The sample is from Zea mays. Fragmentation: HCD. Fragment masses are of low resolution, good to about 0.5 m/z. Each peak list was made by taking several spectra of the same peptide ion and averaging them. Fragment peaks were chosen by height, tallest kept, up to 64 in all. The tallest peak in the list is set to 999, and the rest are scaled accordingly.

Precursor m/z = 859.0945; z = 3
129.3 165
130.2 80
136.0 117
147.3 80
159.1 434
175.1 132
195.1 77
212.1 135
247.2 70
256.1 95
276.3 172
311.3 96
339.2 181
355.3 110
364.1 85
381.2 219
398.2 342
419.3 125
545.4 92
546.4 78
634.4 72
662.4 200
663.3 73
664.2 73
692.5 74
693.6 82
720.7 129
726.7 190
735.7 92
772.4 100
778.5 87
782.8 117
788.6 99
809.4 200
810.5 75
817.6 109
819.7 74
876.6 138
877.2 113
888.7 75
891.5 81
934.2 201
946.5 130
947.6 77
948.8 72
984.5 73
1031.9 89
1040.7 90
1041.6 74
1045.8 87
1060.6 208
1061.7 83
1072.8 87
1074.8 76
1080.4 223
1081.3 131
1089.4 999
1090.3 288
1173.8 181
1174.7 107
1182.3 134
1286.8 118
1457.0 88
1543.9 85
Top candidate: NPWPN(deam)VDAHSGLLLNHFGLSETR
Match probability: 0.99
Next best: none close
Monoisotopic mass: 2574.2615 Da
Intensity explained: 51%
Annotation: 175.1 = y1+; 276.3 = y2+; 662.4 = y6+; 809.4 = y7+; 946.5 = y8+; 1060.6 = y9+; 1286.8 = y11+; 1543.9 = y14+; 772.4 = y14++; 876.6 = y16++; 934.2 = y17++; 1089.4 = y20++; 212.1 = b2+; 398.2 = b3+; 355.3 = b6++; 195.1 = b2-NH3+; 381.2 = b3-NH3+; 1173.8 = y10+ or y21-H2O++; 159.1 = imm(W); 663.3 = y6+ 13C; 810.5 = y7+ 13C; 947.6 = y8+ 13C; 1061.7 = y9+ 13C